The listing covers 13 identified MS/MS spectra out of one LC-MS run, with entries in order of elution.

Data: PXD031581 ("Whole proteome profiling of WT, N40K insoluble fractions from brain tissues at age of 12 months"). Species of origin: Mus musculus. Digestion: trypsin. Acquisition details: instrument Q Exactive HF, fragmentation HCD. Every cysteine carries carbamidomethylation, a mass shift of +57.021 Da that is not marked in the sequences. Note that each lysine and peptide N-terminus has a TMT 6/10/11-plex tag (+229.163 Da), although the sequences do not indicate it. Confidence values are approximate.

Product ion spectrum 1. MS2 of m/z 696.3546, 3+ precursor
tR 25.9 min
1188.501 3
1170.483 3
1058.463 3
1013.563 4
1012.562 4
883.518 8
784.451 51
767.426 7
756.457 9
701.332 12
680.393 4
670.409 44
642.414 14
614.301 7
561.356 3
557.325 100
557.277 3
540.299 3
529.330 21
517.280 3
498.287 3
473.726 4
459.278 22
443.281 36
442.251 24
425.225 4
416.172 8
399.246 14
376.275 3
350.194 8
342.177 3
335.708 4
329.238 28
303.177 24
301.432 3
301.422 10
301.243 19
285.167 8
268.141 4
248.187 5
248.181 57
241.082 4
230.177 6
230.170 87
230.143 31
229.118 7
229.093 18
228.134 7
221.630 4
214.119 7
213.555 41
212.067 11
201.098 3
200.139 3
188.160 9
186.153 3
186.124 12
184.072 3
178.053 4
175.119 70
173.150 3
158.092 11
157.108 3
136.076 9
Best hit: VNNLNVEENNSGDQRR (0.99)
Modifications: only the fixed ones
Calculated monoisotopic mass: 2086.0354 Da
Intensity explained: 73%
Bonds covered: 10 of 15
Observed mass: 2086.042 Da
Fragment assignments:
157.108  y1-H2O
158.092  y1-NH3
175.119  y1
186.124  NV-CO internal
200.139  NL-CO internal
201.098  NN-CO internal
214.119  NV internal
221.630  y3-NH3(2+)
228.134  NL internal
229.093  NN internal
229.118  VE internal
230.143  y3(2+)
230.170  whole tag
285.167  QR internal
301.243  a1
329.238  b1
342.177  NNL internal
442.251  y3-NH3
443.281  b2
459.278  y3
473.726  y8(2+)
529.330  a3
540.299  b3-NH3
557.277  y4-NH3
557.325  b3
614.301  y5-NH3
642.414  a4
670.409  b4
701.332  y6-NH3
756.457  a5
767.426  b5-NH3
784.451  b5
883.518  b6
1012.562  b7
1013.563  b7 isotope
1058.463  y9-NH3

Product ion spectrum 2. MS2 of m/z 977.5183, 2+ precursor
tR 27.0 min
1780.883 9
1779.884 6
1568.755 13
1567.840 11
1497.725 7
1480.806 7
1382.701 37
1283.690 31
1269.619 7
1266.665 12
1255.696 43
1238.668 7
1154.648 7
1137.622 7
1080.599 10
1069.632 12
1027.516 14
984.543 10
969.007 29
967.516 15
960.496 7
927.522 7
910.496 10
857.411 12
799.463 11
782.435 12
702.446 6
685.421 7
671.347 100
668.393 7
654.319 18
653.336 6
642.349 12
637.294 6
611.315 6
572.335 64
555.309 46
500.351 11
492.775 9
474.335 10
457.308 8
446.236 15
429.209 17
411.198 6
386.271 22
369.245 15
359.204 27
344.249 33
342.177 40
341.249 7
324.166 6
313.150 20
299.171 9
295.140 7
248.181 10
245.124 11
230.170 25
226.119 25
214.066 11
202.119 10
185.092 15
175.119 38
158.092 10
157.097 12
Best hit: RADLNQGIGEPQSPSR (0.99)
Modifications: only the fixed ones
Calculated monoisotopic mass: 1953.0231 Da
Intensity explained: 81%
Bonds covered: 13 of 15
Observed mass: 1953.022 Da
Fragment assignments:
157.097  SP-CO internal
158.092  y1-NH3
175.119  y1
185.092  SP internal
226.119  PQ internal
230.170  whole tag
245.124  y2-NH3
295.140  PQS-H2O internal
299.171  QGI internal
313.150  PQS internal
342.177  y3-NH3
359.204  y3
386.271  b1
429.209  y8(2+)
446.236  y4
457.308  b2
555.309  b3-NH3
572.335  b3
642.349  b10(2+)
653.336  y6-H2O
654.319  y6-NH3
668.393  b4-NH3
671.347  y6
685.421  b4
782.435  b5-NH3
799.463  b5
857.411  y8
910.496  b6-NH3
927.522  b6
967.516  b7-NH3
969.007  prec-NH3(2+)
984.543  b7
1027.516  y10
1080.599  b8-NH3
1137.622  b9-NH3
1154.648  b9
1255.696  a10
1266.665  b10-NH3
1269.619  y12
1283.690  b10
1382.701  y13
1497.725  y14
1568.755  y15

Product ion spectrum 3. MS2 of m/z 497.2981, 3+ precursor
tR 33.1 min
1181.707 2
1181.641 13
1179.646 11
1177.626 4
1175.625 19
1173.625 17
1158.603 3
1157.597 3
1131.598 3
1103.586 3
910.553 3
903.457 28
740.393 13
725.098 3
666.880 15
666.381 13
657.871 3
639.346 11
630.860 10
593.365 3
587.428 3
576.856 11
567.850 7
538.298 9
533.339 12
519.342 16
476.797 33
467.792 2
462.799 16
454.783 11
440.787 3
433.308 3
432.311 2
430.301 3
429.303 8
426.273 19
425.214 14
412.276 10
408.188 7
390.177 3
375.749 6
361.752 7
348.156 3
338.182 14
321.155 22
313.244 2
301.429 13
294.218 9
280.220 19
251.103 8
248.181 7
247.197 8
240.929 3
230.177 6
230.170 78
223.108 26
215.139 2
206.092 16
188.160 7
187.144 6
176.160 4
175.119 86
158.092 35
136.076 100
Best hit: KYTTLSYR (0.99)
Modifications: only the fixed ones
Calculated monoisotopic mass: 1488.8706 Da
Intensity explained: 65%
Bonds covered: 7 of 7
Observed mass: 1488.872 Da
Fragment assignments:
136.076  Imm-Y
158.092  y1-NH3
175.119  y1
187.144  TL-CO internal
215.139  TL internal
223.108  SY-CO internal
230.170  whole tag
251.103  SY internal
294.218  b1(2+)
321.155  y2-NH3
338.182  y2
375.749  b2(2+)
408.188  y3-NH3
425.214  y3
426.273  b3(2+)
467.792  b4-H2O(2+)
476.797  b4(2+)
533.339  b5(2+)
538.298  y4
567.850  b6-H2O(2+)
576.856  b6(2+)
587.428  b1
639.346  y5
740.393  y6
903.457  y7

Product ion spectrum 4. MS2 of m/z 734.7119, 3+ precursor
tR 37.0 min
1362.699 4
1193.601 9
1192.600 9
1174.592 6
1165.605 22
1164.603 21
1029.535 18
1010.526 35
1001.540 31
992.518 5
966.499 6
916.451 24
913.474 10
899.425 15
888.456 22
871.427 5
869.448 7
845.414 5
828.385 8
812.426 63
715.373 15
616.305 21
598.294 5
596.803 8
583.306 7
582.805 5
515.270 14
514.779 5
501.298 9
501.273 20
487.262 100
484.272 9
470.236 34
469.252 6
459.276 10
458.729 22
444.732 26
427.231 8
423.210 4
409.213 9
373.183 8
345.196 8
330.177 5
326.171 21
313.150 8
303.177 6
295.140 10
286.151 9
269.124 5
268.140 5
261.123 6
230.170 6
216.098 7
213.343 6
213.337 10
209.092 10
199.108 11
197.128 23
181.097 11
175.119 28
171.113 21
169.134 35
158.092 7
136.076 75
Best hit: DRPCSAIYPTPVEPSQR (0.99)
Modifications: only the fixed ones
Calculated monoisotopic mass: 2201.1102 Da
Intensity explained: 85%
Bonds covered: 13 of 16
Observed mass: 2201.114 Da
Fragment assignments:
136.076  Imm-Y
158.092  y1-NH3
169.134  PV-CO internal
171.113  PT-CO internal
175.119  y1
181.097  PT-H2O internal
197.128  PV internal
199.108  PT internal
216.098  SQ internal
230.170  whole tag
261.123  YP internal
286.151  y2-NH3
295.140  PSQ-H2O internal
303.177  y2
313.150  PSQ internal
326.171  PVE internal
345.196  b1
373.183  y3-NH3
423.210  b5(2+)
458.729  b6(2+)
469.252  y4-H2O
470.236  y4-NH3
484.272  b2-NH3
487.262  y4
501.298  b2
515.270  b7(2+)
596.803  b8(2+)
598.294  y5-H2O
616.305  y5
715.373  y6
812.426  y7
828.385  b5-NH3
845.414  b5
888.456  a6
899.425  b6-NH3
913.474  y8
916.451  b6
992.518  y9-H2O
1001.540  a7
1010.526  y9
1029.535  b7
1164.603  a8
1165.605  a8 isotope
1174.592  b8-H2O
1192.600  b8
1193.601  b8 isotope

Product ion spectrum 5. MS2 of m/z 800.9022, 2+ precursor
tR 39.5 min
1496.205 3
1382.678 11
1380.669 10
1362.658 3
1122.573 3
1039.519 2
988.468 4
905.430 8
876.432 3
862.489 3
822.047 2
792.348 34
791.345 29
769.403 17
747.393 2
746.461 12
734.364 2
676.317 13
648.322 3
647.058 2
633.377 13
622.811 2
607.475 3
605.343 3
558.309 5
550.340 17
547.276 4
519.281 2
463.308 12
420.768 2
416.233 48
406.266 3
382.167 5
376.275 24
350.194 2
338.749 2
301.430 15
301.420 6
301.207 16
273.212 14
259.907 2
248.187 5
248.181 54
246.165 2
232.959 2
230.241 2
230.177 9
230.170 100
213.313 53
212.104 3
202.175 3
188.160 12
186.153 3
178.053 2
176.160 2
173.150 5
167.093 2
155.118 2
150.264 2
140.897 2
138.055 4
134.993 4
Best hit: ADMEDLM[Oxidation]SSK (0.99)
Modifications: oxidation on M7
Calculated monoisotopic mass: 1599.7890 Da
Intensity explained: 48%
Bonds covered: 8 of 9
Observed mass: 1599.790 Da
Fragment assignments:
230.170  whole tag
273.212  a1
301.207  b1
376.275  y1
416.233  b2
463.308  y2
519.281  a3
547.276  b3
550.340  y3
633.377  y4-CH4SO
648.322  a4
676.317  b4
746.461  y5-CH4SO
791.345  b5

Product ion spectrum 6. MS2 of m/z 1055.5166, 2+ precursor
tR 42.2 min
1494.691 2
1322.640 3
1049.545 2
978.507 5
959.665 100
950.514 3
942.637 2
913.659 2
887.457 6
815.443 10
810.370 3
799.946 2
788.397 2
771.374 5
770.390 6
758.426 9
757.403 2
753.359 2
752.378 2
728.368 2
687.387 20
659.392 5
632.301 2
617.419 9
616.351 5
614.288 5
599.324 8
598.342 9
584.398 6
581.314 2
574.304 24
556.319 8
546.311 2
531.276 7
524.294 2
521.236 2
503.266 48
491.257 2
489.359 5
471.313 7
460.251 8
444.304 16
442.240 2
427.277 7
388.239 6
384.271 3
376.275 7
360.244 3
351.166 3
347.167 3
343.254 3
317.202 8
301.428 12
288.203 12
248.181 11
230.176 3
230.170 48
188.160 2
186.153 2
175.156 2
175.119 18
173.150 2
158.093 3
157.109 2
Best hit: SADALAGYAASDGDGDRLR (0.90)
Modifications: only the fixed ones
Calculated monoisotopic mass: 2109.0290 Da
Intensity explained: 55%
Bonds covered: 14 of 18
Observed mass: 2109.019 Da
Fragment assignments:
157.109  y1-H2O
158.093  y1-NH3
175.119  y1
230.170  whole tag
288.203  y2
317.202  b1
360.244  a2
388.239  b2
427.277  y3-NH3
442.240  GDRL internal
444.304  y3
503.266  b3
546.311  a4
574.304  b4
598.342  y5-H2O
599.324  y5-NH3
616.351  y5
659.392  a5
687.387  b5
758.426  b6
770.390  y7-H2O
771.374  y7-NH3
788.397  y7
815.443  b7
950.514  a8
978.507  b8
1049.545  b9
1322.640  b12
1494.691  b14

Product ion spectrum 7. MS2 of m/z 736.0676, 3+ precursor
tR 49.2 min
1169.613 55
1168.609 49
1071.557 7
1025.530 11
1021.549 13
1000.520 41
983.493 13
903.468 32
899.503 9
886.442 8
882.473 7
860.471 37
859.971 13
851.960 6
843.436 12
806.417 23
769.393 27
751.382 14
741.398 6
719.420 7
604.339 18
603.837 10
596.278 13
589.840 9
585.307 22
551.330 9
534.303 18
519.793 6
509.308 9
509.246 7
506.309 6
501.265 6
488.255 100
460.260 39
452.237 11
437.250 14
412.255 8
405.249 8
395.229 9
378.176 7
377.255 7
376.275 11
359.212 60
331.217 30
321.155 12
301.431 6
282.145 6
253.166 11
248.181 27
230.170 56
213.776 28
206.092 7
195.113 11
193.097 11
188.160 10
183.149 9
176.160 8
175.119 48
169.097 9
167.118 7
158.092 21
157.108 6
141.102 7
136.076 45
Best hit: EEPPSLRPAPPPISGGGYR (0.99)
Modifications: only the fixed ones
Calculated monoisotopic mass: 2205.1745 Da
Intensity explained: 74%
Bonds covered: 13 of 18
Observed mass: 2205.181 Da
Fragment assignments:
136.076  Imm-Y
141.102  PA-CO internal
157.108  y1-H2O
158.092  y1-NH3
167.118  PP-CO internal
169.097  PA internal
175.119  y1
195.113  PP internal
230.170  whole tag
282.145  PPS internal
321.155  y2-NH3
331.217  a1
359.212  b1
378.176  y3-NH3
395.229  PPSL internal
405.249  PPPI internal
452.237  y9(2+)
460.260  a2
488.255  b2
509.246  y5
519.793  b7(2+)
551.330  PPSLR internal
585.307  b3
596.278  y6
603.837  b9(2+)
741.398  a5
751.382  b5-H2O
769.393  b5
806.417  y8
859.971  y17(2+)
882.473  b6
886.442  y9-NH3
903.468  y9
983.493  y10-NH3
1000.520  y10
1021.549  b7-NH3
1071.557  y11
1168.609  y12
1169.613  y12 isotope

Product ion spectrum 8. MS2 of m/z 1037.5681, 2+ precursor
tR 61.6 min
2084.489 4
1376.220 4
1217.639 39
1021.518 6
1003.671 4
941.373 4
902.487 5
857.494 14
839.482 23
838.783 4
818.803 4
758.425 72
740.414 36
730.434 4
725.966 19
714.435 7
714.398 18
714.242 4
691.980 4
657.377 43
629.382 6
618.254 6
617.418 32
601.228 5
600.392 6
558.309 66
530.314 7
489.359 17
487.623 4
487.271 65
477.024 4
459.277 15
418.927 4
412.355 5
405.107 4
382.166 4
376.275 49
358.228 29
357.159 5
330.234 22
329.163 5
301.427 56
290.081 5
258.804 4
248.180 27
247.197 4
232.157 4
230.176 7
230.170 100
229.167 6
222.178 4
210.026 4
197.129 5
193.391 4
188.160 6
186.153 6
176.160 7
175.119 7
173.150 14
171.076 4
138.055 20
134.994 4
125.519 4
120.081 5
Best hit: QEAVTVPVCEDQLK (0.99)
Modifications: only the fixed ones
Calculated monoisotopic mass: 2073.1182 Da
Intensity explained: 69%
Bonds covered: 10 of 13
Observed mass: 2073.122 Da
Fragment assignments:
197.129  VP internal
230.170  whole tag
290.081  CE internal
330.234  a1
357.159  PVC internal
358.228  b1
376.275  y1
405.107  CED internal
459.277  a2
487.271  b2
489.359  y2
530.314  a3
558.309  b3
600.392  y3-NH3
601.228  PVCED internal
617.418  y3
629.382  a4
657.377  b4
714.435  y4-H2O
730.434  a5
740.414  b5-H2O
758.425  b5
839.482  b6-H2O
857.494  b6
1021.518  y6
1217.639  y8

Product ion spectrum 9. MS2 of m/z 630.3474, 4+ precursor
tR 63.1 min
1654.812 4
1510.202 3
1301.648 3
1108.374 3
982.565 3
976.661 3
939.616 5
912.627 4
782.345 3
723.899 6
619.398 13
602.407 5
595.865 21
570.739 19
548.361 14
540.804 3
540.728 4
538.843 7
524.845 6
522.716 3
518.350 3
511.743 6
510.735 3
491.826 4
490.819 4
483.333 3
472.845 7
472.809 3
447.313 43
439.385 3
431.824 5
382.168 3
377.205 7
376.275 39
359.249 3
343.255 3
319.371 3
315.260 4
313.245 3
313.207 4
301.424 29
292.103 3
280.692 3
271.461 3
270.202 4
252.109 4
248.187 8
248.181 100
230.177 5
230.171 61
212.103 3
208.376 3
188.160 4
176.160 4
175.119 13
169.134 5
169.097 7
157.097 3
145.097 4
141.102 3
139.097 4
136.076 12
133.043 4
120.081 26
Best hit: VRVELLHNPAFCSM[Oxidation]ATAK (0.90)
Modifications: oxidation on M14
Calculated monoisotopic mass: 2517.3602 Da
Intensity explained: 39%
Bonds covered: 7 of 17
Observed mass: 2517.360 Da
Fragment assignments:
120.081  Imm-F
133.043  Imm-C(cam)
230.171  whole tag
359.249  y1-NH3
376.275  y1
447.313  y2
538.843  b7(2+)
548.361  y3
595.865  b8(2+)
619.398  y4
939.616  b6

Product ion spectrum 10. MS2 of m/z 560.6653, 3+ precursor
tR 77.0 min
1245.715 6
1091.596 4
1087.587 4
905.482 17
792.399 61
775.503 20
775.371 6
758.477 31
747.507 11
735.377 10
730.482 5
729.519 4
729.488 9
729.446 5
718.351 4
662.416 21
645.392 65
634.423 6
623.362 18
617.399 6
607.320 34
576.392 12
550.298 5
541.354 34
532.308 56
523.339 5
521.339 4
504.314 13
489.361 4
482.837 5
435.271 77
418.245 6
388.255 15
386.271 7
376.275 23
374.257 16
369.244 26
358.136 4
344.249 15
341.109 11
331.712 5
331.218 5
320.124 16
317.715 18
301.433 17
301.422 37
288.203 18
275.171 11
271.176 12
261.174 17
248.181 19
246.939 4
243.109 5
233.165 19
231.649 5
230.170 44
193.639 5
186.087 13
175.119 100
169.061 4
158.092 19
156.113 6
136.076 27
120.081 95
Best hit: RYLLLGQGDFIR (0.99)
Modifications: only the fixed ones
Calculated monoisotopic mass: 1678.9722 Da
Intensity explained: 71%
Bonds covered: 11 of 11
Observed mass: 1678.974 Da
Fragment assignments:
120.081  Imm-F
136.076  Imm-Y
158.092  y1-NH3
175.119  y1
186.087  GQ internal
193.639  b1(2+)
230.170  whole tag
243.109  GQG internal
271.176  y2-NH3
275.171  b2(2+)
288.203  y2
320.124  GDF internal
331.712  b3(2+)
358.136  GQGD internal
386.271  b1
388.255  b4(2+)
418.245  y3-NH3
435.271  y3
521.339  a2
532.308  b2-NH3
550.298  y4
607.320  y5
623.362  b9(2+)
634.423  a3
645.392  b3-NH3
662.416  b3
718.351  y6-NH3
735.377  y6
747.507  a4
758.477  b4-NH3
775.371  y7-NH3
775.503  b4
792.399  y7
905.482  y8
1245.715  b9

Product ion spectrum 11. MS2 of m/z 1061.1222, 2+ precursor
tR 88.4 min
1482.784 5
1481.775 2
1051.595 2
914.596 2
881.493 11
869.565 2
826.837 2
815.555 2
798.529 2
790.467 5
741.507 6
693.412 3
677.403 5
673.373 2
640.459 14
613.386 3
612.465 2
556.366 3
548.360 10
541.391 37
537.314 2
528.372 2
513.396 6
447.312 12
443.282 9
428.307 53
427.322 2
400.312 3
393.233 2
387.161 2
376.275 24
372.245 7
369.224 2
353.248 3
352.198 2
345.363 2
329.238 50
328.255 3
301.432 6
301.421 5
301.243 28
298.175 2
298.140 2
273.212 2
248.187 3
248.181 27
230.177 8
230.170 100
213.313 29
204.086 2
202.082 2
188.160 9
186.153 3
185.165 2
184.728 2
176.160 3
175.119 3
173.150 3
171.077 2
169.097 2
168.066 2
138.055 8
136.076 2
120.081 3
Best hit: VVLVTGANSGIGFETAK (0.99)
Modifications: only the fixed ones
Calculated monoisotopic mass: 2120.2247 Da
Intensity explained: 67%
Bonds covered: 13 of 16
Observed mass: 2120.230 Da
Fragment assignments:
120.081  Imm-F
202.082  NS internal
230.170  whole tag
301.243  a1
329.238  b1
376.275  y1
400.312  a2
428.307  b2
447.312  y2
513.396  a3
541.391  b3
548.360  y3
612.465  a4
640.459  b4
677.403  y4
741.507  b5
798.529  b6
869.565  b7
881.493  y6
1051.595  y8
1481.775  y13

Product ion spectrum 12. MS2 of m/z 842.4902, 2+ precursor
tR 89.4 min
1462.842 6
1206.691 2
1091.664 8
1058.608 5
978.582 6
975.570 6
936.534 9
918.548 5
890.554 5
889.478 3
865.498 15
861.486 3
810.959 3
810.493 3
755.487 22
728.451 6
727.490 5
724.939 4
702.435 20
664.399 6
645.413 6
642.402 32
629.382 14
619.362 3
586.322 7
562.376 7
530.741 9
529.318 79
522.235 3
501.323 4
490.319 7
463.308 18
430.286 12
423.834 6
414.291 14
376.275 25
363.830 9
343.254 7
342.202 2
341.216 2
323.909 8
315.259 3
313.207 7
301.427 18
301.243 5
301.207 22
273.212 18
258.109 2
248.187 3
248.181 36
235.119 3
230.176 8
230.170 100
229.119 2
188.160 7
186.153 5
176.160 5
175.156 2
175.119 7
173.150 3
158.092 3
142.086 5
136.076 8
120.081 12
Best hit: ALDLLYGM[Oxidation]VSK (0.99)
Modifications: oxidation on M8
Calculated monoisotopic mass: 1682.9683 Da
Intensity explained: 63%
Bonds covered: 10 of 10
Observed mass: 1682.966 Da
Fragment assignments:
136.076  Imm-Y
230.170  whole tag
273.212  a1
301.207  b1
342.202  LDL internal
376.275  y1
414.291  b2
463.308  y2
501.323  a3
529.318  b3
562.376  y3
642.402  b4
645.413  y4-CH4SO
702.435  y5-CH4SO
727.490  a5
755.487  b5
810.493  prec-CH4SO(2+)
865.498  y6-CH4SO
890.554  a6
918.548  b6
975.570  b7
978.582  y7-CH4SO
1058.608  b8-CH4SO
1091.664  y8-CH4SO
1206.691  y9-CH4SO

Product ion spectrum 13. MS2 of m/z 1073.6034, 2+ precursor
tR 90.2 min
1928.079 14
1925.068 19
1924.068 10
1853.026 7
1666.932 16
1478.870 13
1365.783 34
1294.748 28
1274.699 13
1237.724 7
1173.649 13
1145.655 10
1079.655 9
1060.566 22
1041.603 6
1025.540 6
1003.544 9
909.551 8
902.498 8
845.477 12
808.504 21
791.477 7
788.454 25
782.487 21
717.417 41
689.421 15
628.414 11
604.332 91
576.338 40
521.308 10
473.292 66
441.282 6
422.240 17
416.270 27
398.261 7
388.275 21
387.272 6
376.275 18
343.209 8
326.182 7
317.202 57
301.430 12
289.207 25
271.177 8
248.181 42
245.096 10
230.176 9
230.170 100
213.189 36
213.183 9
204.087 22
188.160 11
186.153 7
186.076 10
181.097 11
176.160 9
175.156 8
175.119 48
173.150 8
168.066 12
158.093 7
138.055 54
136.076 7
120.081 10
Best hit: SVGMIAGGTGITPM[Oxidation]LQVIR (0.99)
Modifications: oxidation on M14
Calculated monoisotopic mass: 2145.1853 Da
Intensity explained: 66%
Bonds covered: 15 of 18
Observed mass: 2145.192 Da
Fragment assignments:
158.093  y1-NH3
175.119  y1
230.170  whole tag
245.096  PM[Oxidation] internal
271.177  y2-NH3
289.207  a1
317.202  b1
387.272  y3
388.275  a2
398.261  b2-H2O
416.270  b2
473.292  b3
576.338  a4
604.332  b4
628.414  y5
689.421  a5
717.417  b5
788.454  b6
808.504  y7-CH4SO
845.477  b7
902.498  b8
909.551  y8-CH4SO
1003.544  b9
1041.603  prec-CH4SO(2+)
1060.566  b10
1079.655  y10-CH4SO
1145.655  a11
1173.649  b11
1237.724  y12-CH4SO
1274.699  b12
1294.748  y13-CH4SO
1365.783  y14-CH4SO
1478.870  y15-CH4SO
1666.932  y17-CH4SO